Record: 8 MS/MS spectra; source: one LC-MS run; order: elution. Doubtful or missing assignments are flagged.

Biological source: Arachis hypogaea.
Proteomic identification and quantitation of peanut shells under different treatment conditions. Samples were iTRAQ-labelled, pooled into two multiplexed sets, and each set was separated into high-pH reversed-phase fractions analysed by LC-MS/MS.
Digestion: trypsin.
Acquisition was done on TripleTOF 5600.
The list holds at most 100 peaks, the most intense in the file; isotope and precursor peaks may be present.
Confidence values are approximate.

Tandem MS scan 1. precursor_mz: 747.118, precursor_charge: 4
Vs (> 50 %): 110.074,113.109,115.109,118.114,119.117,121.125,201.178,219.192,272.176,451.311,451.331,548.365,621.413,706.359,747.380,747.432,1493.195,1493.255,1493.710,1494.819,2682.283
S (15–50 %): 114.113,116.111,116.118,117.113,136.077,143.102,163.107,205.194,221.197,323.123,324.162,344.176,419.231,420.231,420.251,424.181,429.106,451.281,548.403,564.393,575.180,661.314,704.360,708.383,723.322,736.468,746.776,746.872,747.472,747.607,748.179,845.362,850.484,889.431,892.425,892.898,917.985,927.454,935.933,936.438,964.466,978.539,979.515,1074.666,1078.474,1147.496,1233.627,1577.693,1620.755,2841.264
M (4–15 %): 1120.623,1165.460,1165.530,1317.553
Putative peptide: [+304.2054]-TGGAN[+0.9840]GSIRNEEEYSHGANN[+0.9840]GLK[+304.2054]
Conf.: 85%
Also possible: other [15%]
Intensity explained: 32%; Taxon: Arachis hypogaea
Peak annotations:
| m/z | ion |
|---|---|
| 113.11 | tag reporter |
| 114.11 | tag reporter |
| 115.11 | tag reporter |
| 116.11 | tag reporter |
| 116.12 | tag reporter |
| 117.11 | tag reporter |
| 118.11 | tag reporter |
| 119.12 | tag reporter |
| 136.08 | imm. Y |
| 451.31 | y1 |
| 564.39 | y2 |
| 621.41 | y3 |
| 706.36 | b5 |
| 850.48 | y5 |
| 892.43 | b14(2+) |
| 935.93 | b15(2+) |
| 936.44 | b15(2+)+i |
| 978.54 | y7 |
| 1233.63 | b10 |
| 1620.76 | b13 |

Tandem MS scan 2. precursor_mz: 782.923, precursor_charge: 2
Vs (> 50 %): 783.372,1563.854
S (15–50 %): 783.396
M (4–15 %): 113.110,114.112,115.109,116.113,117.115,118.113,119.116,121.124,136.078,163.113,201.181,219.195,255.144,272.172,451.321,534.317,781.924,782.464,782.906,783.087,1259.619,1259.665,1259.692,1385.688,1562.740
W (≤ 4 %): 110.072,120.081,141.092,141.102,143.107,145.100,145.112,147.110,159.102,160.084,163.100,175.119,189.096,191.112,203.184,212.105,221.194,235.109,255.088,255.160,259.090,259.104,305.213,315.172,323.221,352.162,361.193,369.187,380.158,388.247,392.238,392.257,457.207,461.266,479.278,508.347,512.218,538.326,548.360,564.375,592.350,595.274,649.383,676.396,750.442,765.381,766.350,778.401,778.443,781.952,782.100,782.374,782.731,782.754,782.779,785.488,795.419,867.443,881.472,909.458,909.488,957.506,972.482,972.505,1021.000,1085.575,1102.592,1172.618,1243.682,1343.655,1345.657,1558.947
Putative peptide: [+304.2054]-SSIGEMFGK[+304.2054] as its M+1 isotope
Conf.: 80%
Also possible: other [20%]
Peak annotations:
| m/z | ion |
|---|---|
| 113.11 | tag reporter |
| 114.11 | tag reporter |
| 115.11 | tag reporter |
| 116.11 | tag reporter |
| 117.12 | tag reporter |
| 118.11 | tag reporter |
| 119.12 | tag reporter |
| 305.21 | whole tag |
| 392.24 | b1 |
| 451.32 | y1 |
| 461.27 | b2-H2O |
| 479.28 | b2 |
| 508.35 | y2 |
| 564.38 | a3 |
| 592.35 | b3 |
| 649.38 | b4 |
| 909.46 | b6 |
| 972.51 | y6 |
| 1085.58 | y7 |
| 1172.62 | y8 |
| 1563.85 | parent |

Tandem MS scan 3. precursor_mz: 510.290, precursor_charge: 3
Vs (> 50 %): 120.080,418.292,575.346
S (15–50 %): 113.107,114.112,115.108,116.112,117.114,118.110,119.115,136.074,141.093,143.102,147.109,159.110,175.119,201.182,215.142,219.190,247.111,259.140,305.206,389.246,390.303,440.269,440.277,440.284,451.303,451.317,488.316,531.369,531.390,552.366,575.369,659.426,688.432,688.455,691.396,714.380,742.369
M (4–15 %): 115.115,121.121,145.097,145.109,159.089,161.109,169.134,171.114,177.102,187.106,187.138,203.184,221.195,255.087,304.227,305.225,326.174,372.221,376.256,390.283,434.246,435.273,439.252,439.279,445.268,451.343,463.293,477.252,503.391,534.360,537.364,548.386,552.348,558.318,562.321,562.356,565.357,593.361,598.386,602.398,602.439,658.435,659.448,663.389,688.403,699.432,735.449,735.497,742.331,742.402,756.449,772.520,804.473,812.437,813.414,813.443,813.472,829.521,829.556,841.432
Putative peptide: [+304.2054]-Q[-17.0265]YYVLSVLTR
Conf.: 70%
Also possible: other [30%]
Peak annotations:
| m/z | ion |
|---|---|
| 113.11 | tag reporter |
| 114.11 | tag reporter |
| 115.11 | tag reporter |
| 115.12 | tag reporter |
| 116.11 | tag reporter |
| 117.11 | tag reporter |
| 118.11 | tag reporter |
| 119.12 | tag reporter |
| 121.12 | tag reporter |
| 136.07 | imm. Y |
| 175.12 | y1 |
| 259.14 | y2-NH3 |
| 372.22 | y3-NH3 |
| 389.25 | y3 |
| 488.32 | y4 |
| 558.32 | y5-NH3 |
| 575.35 | y5 |
| 688.43 | y6 |
| 714.38 | a3 |
| 742.37 | b3 |
| 813.44 | a4 |
| 841.43 | b4 |

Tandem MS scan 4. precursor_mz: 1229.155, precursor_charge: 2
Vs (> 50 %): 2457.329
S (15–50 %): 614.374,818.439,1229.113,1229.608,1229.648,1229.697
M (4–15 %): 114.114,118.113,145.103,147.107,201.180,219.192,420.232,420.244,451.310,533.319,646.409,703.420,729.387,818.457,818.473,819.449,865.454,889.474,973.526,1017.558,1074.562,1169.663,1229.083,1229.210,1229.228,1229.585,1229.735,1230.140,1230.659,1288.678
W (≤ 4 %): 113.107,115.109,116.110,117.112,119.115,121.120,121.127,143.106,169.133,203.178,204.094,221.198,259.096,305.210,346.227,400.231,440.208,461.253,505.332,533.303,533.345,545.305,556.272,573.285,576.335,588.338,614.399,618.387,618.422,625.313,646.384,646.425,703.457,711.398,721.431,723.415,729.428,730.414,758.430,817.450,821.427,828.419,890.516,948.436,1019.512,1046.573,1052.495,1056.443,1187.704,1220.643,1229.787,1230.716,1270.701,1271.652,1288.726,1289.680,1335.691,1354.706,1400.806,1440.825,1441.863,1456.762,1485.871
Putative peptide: [+304.2054]-DLIGN[+0.9840]AQGLTPVMLDYK[+304.2054]
Conf.: 98%
Intensity explained: 24%; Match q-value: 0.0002; Taxon: Arachis hypogaea
Peak annotations:
| m/z | ion |
|---|---|
| 113.11 | tag reporter |
| 114.11 | tag reporter |
| 115.11 | tag reporter |
| 116.11 | tag reporter |
| 117.11 | tag reporter |
| 118.11 | tag reporter |
| 119.12 | tag reporter |
| 121.12 | tag reporter |
| 305.21 | whole tag |
| 420.24 | b1 |
| 451.31 | y1 |
| 505.33 | a2 |
| 533.32 | b2 |
| 614.37 | y2 |
| 618.42 | a3 |
| 646.41 | b3 |
| 703.42 | b4 |
| 711.40 | y3-H2O |
| 818.46 | b5 |
| 973.53 | y5 |
| 1017.56 | b7 |
| 1046.57 | a8 |
| 1074.56 | b8 |
| 1169.66 | y7 |
| 1220.64 | parent-NH3(2+) |
| 1270.70 | y8 |
| 1288.73 | b10 |
| 1440.83 | y10 |

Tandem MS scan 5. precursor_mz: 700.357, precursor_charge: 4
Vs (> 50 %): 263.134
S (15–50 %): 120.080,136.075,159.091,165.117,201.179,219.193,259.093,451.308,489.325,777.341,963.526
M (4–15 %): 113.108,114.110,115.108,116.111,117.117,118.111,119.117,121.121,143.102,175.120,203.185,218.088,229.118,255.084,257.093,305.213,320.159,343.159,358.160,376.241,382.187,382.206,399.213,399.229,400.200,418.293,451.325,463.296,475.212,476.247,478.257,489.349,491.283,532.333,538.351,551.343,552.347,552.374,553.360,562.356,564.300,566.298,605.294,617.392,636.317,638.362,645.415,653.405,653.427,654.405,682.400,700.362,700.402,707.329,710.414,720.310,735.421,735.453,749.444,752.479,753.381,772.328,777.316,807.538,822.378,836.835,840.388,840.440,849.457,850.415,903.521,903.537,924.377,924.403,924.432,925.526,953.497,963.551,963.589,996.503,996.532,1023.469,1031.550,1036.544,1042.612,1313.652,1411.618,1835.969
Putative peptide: [+304.2054]-WFN[+0.9840]SITEEYGSAINEVTTK[+304.2054]
Conf.: 85%
Also possible: other [15%]
Intensity explained: 23%; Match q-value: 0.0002
Peak annotations:
| m/z | ion |
|---|---|
| 113.11 | tag reporter |
| 114.11 | tag reporter |
| 115.11 | tag reporter |
| 116.11 | tag reporter |
| 117.12 | tag reporter |
| 118.11 | tag reporter |
| 119.12 | tag reporter |
| 121.12 | tag reporter |
| 136.08 | imm. Y |
| 159.09 | imm. W |
| 305.21 | whole tag |
| 451.33 | y1 |
| 463.30 | a1 |
| 491.28 | b1 |
| 552.37 | y2 |
| 638.36 | b2 |
| 653.41 | y3 |
| 700.36 | parent(4+) |
| 735.45 | y4-NH3 |
| 752.48 | y4 |
| 753.38 | b3 |
| 953.50 | b5 |
| 1036.54 | b6-H2O |

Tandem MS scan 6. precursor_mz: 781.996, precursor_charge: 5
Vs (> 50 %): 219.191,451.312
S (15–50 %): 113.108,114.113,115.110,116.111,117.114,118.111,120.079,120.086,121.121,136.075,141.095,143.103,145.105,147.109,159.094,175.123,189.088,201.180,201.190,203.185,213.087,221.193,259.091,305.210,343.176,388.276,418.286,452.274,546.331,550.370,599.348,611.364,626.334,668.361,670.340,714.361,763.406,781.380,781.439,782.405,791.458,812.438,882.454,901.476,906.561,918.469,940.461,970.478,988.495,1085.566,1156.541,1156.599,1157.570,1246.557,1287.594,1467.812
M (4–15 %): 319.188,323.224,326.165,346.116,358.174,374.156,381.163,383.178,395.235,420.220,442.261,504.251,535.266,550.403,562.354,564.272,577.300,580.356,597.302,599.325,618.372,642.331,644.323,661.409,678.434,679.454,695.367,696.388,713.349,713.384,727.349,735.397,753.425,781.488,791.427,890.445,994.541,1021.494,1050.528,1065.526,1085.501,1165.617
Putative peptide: [+304.2054]-FFSSQSEEELISLDEYVENMK[+304.2054]PDQK[+304.2054] as its M+1 isotope
Conf.: 85%
Also possible: other [15%]
Intensity explained: 27%; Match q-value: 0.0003
Peak annotations:
| m/z | ion |
|---|---|
| 113.11 | tag reporter |
| 114.11 | tag reporter |
| 115.11 | tag reporter |
| 116.11 | tag reporter |
| 117.11 | tag reporter |
| 118.11 | tag reporter |
| 121.12 | tag reporter |
| 136.08 | imm. Y |
| 305.21 | whole tag |
| 451.31 | y1 |
| 452.27 | b1 |
| 562.35 | y2-NH3 |
| 599.35 | b2 |
| 668.36 | b3-H2O |
| 791.46 | y4 |
| 901.48 | b5 |
| 970.48 | b6-H2O |
| 988.50 | b6 |

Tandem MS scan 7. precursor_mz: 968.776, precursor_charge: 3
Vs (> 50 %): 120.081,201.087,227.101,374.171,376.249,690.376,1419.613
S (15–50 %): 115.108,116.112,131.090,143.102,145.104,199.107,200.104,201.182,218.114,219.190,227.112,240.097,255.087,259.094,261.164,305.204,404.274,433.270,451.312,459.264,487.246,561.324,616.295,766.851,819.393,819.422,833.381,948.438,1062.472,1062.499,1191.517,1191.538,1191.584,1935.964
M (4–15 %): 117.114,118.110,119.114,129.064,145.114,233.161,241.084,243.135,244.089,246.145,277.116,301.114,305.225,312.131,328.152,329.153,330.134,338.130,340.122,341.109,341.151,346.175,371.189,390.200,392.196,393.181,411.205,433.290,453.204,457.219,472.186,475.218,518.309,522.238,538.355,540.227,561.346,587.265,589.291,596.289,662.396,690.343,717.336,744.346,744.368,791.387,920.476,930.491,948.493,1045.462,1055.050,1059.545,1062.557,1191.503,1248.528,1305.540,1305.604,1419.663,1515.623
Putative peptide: [+304.2054]-AGQEEENEGGNIFSGFTPEFLEQA
Conf.: 90%
Intensity explained: 42%; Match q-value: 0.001
Peak annotations:
| m/z | ion |
|---|---|
| 115.11 | tag reporter |
| 116.11 | tag reporter |
| 117.11 | tag reporter |
| 118.11 | tag reporter |
| 119.11 | tag reporter |
| 200.10 | y2-H2O |
| 201.09 | y2-NH3 |
| 218.11 | y2 |
| 301.11 | int. NEG |
| 328.15 | int. TPE |
| 330.13 | y3-NH3 |
| 346.18 | int. FTP |
| 371.19 | int. LEQ |
| 374.17 | int. PEF |
| 376.25 | b1 |
| 390.20 | int. EFL |
| 433.27 | b2 |
| 475.22 | int. FTPE |
| 561.32 | b3 |
| 589.29 | y5-H2O |
| 616.30 | int. PEFLE |
| 690.38 | b4 |
| 819.42 | b5 |
| 948.44 | b6 |
| 1045.46 | b7-NH3 |
| 1062.50 | b7 |
| 1191.54 | b8 |
| 1305.60 | b10 |
| 1419.61 | b11 |

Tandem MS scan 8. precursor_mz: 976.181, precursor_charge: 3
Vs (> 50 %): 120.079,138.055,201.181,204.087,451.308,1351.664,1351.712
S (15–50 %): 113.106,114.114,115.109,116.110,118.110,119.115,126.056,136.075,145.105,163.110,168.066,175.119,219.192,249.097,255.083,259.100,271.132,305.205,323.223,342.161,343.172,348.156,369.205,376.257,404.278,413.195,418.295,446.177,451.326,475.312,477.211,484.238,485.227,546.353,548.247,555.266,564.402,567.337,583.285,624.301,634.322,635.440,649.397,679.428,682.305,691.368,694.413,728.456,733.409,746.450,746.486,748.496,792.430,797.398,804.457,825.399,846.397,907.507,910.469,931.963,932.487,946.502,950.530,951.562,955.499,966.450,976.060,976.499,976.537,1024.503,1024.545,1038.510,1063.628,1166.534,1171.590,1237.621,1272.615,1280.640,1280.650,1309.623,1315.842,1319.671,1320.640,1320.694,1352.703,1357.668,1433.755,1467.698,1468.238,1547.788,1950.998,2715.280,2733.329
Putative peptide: [+304.2054]-AVASISAGN[+0.9840]DELIGQMIAEAIDK[+304.2054] as its M+1 isotope
Conf.: 80%
Also possible: [+304.2054]-AVASISAGNDELIGQ[+0.9840]MIAEAIDK[+304.2054] as its M+1 isotope [5%]; other [15%]
Peak annotations, assuming the first:
| m/z | ion |
|---|---|
| 113.11 | tag reporter |
| 114.11 | tag reporter |
| 115.11 | tag reporter |
| 116.11 | tag reporter |
| 118.11 | tag reporter |
| 119.12 | tag reporter |
| 451.33 | y1 |
| 475.31 | b2 |
| 546.35 | b3 |
| 679.43 | y3 |
| 728.46 | b5-H2O |
| 950.53 | y6 |
| 1038.51 | y17-NH3(2+) |
| 1063.63 | y7 |
| 1320.64 | b11 |
| 1433.76 | b12 |